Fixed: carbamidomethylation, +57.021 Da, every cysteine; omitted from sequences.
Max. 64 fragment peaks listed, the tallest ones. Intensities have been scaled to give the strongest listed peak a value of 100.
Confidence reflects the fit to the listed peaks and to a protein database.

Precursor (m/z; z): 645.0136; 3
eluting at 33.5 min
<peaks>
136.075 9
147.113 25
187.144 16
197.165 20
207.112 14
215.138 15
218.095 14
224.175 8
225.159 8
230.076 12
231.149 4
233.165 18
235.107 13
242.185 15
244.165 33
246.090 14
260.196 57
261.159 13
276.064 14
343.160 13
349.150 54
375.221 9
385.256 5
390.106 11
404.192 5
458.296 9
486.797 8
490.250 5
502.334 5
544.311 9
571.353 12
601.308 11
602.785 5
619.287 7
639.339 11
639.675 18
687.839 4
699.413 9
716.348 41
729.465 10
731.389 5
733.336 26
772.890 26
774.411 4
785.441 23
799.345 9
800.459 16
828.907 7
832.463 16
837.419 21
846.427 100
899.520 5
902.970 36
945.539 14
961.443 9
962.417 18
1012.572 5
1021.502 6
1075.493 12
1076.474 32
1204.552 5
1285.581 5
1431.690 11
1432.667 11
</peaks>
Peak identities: 147.113 = y1 +K | 260.196 = y2 +L | 375.221 = y3 +D | 490.250 = y4 +D | 619.287 = y5 +E | 733.336 = y6 +N | 846.427 = y7 +I | 961.443 = y8 +D | 1076.474 = y9 +D | 1204.552 = y10 +K | 602.785 = y10++ | 687.839 = y12++ +GL | 1431.690 = y13 +G | 716.348 = y13++ | 772.890 = y14++ +I | 902.970 = y16++ +IF | 242.185 = b2 +KI | 502.334 = b4 +FI | 729.465 = b7 +GGL | 486.797 = b9++ +KD | 544.311 = b10++ +D | 837.419 = b15++ | 224.175 = b2-H2O | 225.159 = b2-NH3 | 828.907 = b15-NH3++ | 639.339 = precursor-NH3+++ | 233.165 = IF-CO internal | 261.159 = IF internal | 343.160 = DIN internal | 639.675 = precursor-NH3+++ isotope
Rank 1: KIFIGGLKDDINEDDLK (confidence 99%)
PTMs: none
Elemental formula: C86H141N21O29
Precursor error: -0.7 ppm
Intensity explained: 56%
Bonds covered: 15 of 16
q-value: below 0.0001
Source protein: RRM domain-containing protein (NEZAVI_LOCUS13543, A0A9P0HP84)
Location: 106-122
Organism: Nezara viridula
Residues the ladder does not order: G6-L7
Likely co-fragmented peptide: GTALAHPCNVLTQSVPIR, 3+, precursor 645.35. Ions: 385.256 = y3 | 571.353 = y5 | 699.413 = y6 | 800.459 = y7

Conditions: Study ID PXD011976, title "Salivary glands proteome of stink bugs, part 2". The material is from Nezara viridula. The digestion used trypsin. Run on Q Exactive Plus.